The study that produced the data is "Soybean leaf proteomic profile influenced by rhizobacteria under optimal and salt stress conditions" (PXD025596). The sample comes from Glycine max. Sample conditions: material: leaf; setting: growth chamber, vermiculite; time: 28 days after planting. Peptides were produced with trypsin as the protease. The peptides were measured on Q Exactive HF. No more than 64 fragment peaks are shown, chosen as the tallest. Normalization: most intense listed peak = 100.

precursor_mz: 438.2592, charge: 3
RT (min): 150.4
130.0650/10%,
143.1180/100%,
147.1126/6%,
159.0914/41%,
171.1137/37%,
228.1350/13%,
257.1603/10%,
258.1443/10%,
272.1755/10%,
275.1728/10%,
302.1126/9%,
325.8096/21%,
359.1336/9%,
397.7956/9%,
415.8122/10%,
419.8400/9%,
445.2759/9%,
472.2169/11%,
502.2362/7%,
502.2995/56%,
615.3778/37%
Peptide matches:
  GLLDWILGGLQK [0.50]
  GLLDWIIGGLQK [0.50]
These differ only by I and L, which have the same mass.
Measured neutral mass: 1311.756 Da
Fragment assignments under the best match:
143.1180	a2
147.1126	y1
159.0914	imm(W)
171.1137	b2
228.1350	LGG internal
257.1603	y2-H2O
258.1443	y2-NH3
275.1728	y2
302.1126	DW internal
445.2759	y4
502.2995	y5
615.3778	y6